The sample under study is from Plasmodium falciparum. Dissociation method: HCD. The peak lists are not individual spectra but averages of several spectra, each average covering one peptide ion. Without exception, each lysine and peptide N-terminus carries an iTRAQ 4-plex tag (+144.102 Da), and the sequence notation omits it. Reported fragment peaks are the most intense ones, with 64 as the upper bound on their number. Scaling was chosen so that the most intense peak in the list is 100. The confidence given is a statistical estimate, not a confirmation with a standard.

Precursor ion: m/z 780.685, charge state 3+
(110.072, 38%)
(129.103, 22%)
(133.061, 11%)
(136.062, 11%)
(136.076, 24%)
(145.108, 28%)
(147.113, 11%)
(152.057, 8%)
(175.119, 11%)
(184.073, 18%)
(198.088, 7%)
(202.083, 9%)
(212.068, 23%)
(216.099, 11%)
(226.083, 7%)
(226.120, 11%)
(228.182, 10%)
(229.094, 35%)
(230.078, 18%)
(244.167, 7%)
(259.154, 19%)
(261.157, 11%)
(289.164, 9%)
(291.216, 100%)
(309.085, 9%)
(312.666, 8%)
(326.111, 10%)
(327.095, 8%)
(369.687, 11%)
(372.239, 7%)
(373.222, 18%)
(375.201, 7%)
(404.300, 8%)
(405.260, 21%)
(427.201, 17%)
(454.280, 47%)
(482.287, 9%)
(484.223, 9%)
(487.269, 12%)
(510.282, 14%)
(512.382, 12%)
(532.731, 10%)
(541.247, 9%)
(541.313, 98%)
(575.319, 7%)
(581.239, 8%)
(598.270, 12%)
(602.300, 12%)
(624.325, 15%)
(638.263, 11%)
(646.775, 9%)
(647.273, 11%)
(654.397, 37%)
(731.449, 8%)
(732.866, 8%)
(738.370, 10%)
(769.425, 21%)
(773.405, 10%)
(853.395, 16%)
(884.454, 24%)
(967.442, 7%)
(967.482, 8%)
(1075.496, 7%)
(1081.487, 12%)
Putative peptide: IDHNNDNNNNM[Oxidation]DDISYK 99%
Modified residues: oxidation on M11
Elemental formula: C89[13C]6H146N28[15N]2O37S
Monoisotopic mass: 2339.0328 Da
Cleavages seen: 14 of 16
Fragment matches: 291.216 -> y1+; 541.313 -> y3+; 454.280 -> y2+; 110.072 -> imm H; 654.397 -> y4+; 229.094 -> NN internal; 145.108 -> intact tag; 136.076 -> imm Y; 884.454 -> y6+; 769.425 -> y5+; 373.222 -> b2+; 230.078 -> ND internal; 427.201 -> b6++; 853.395 -> b6+; 624.325 -> b4+; 510.282 -> b3+; 598.270 -> b9++; 1081.487 -> b8+; 369.687 -> b5++; 647.273 -> b10-NH3++ isotope; 738.370 -> b5+; 532.731 -> b8-NH3++; 646.775 -> b10-NH3++; 484.223 -> b7++; 482.287 -> a3+; 202.083 -> ND-CO internal; 541.247 -> b8++; 312.666 -> b4++; 967.482 -> y7-CH4SO+; 967.442 -> b7+